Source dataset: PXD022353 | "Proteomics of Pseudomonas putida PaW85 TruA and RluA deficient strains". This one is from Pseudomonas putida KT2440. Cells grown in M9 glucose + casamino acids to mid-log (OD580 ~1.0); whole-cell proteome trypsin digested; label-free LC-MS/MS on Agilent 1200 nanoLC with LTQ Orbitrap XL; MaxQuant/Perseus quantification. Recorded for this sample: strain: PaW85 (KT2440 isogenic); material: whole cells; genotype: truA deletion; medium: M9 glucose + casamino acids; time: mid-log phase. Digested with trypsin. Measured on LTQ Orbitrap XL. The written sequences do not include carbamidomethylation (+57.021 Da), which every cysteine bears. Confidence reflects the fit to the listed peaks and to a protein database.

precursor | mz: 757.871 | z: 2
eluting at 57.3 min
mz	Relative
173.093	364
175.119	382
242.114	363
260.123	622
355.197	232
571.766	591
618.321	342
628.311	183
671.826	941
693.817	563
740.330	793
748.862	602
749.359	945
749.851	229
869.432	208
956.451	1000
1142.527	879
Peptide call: TASLWSNHAERDK
Certainty: very strong, 99%
Modified residues: none
Elemental formula: C64H99N21O22
Intensity explained: 79%
Bonds covered: 6 of 12
Neutral mass: 1513.727 Da
Identified fragments:
mz,ion
173.093,b2+
242.114,b3-H2O+
260.123,b3+
355.197,b4-H2O+
571.766,y9++
618.321,y5+
628.311,y10++
671.826,y11++
748.862,precursor-H2O++
749.359,precursor-NH3++
869.432,y7+
956.451,y8+
1142.527,y9+